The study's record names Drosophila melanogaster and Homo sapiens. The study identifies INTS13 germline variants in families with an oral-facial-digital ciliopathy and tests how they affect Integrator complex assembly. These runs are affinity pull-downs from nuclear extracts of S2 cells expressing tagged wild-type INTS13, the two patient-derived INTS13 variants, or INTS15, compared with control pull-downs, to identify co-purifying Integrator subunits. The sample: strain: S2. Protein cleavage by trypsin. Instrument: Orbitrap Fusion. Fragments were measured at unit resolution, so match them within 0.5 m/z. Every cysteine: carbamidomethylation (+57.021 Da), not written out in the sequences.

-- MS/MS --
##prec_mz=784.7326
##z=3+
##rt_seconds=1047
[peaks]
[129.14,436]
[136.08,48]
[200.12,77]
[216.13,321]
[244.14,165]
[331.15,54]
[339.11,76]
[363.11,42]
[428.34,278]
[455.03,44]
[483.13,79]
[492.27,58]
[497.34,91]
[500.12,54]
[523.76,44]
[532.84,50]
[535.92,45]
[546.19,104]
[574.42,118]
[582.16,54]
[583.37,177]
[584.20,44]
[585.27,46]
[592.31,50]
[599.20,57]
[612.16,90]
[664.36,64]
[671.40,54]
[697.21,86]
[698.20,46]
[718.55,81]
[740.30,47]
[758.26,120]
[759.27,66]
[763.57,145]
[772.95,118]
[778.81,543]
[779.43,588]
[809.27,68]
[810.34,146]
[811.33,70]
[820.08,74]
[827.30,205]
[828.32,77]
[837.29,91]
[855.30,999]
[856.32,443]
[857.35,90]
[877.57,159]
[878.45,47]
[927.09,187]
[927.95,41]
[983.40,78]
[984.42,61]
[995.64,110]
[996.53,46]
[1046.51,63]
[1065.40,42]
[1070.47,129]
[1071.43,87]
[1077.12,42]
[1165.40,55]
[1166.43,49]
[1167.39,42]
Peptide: QAYHVDLPSATVSKPPDSQSPK 0.99
PTMs: none
Molecular formula: C103H162N28O35
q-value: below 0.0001
Protein match: LD41464p (Dmel\CG17002, Q7JQT8)
Location: 237-258
Order taken from the database: Q1-A2, P8-S9, A10-T11, P16-D17, S18-Q19, P21-K22
Assignments:
- 855.30: y8
- 778.81: precursor-H2O(3+)
- 856.32: y8 iso1
- 129.14: y1-H2O
- 428.34: y8(2+)
- 827.30: b7
- 927.09: y18(2+)
- 583.37: b11-H2O(2+)
- 244.14: y2
- 877.57: y17(2+)
- 810.34: b7-NH3
- 763.57: y15(2+)
- 1070.47: y10
- 758.26: y7
- 995.64: y19(2+)
- 546.19: y5
- 837.29: y8-H2O or b16-H2O(2+)
- 497.34: b9-H2O(2+)
- 1071.43: y10 iso1
- 697.21: b6-NH3
- 718.55: y20(3+)
- 483.13: b4-NH3
- 983.40: y9
- 200.12: b2
- 828.32: b7 iso1
- 820.08: y16(2+)
- 811.33: b7-NH3 iso1
- 809.27: b7-H2O
- 759.27: y7 iso1
- 984.42: y9 iso1
- 492.27: y9(2+)
- 599.20: b5
- 331.15: y3
- 500.12: b4
- 671.40: y13(2+)
- 582.16: b5-NH3
- 592.31: b11(2+)
- 136.08: imm(Y)
- 698.20: b6-NH3 iso1
- 1065.40: b10-NH3
- 363.11: b3
- 1077.12: y20(2+)